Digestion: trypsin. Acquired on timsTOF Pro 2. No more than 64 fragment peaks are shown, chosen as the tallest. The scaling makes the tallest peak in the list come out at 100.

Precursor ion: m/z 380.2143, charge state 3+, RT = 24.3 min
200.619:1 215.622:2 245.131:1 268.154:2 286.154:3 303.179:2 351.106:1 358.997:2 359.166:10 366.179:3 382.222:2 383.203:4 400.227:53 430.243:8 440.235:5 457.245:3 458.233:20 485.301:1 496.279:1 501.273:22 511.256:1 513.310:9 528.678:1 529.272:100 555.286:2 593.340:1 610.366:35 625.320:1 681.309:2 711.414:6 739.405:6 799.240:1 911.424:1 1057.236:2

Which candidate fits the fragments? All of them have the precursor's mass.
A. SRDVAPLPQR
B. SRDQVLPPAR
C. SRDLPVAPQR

A (SRDVAPLPQR). Matching b and y ions: 9 for A, 1 for B and 5 for C.

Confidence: 99%
Assigned peaks:
- y2, 303.179
- y3, 400.227
- y3²⁺, 200.619
- y4, 513.310
- y5, 610.366
- b3, 359.166
- b4, 458.233
- b5, 529.272
- b7, 739.405
- y2-NH3, 286.154
- y3-NH3, 383.203
- y4-NH3, 496.279
- y5-NH3, 593.340
- y7-NH3²⁺, 382.222
- b5-H2O, 511.256
- a5, 501.273
- a7, 711.414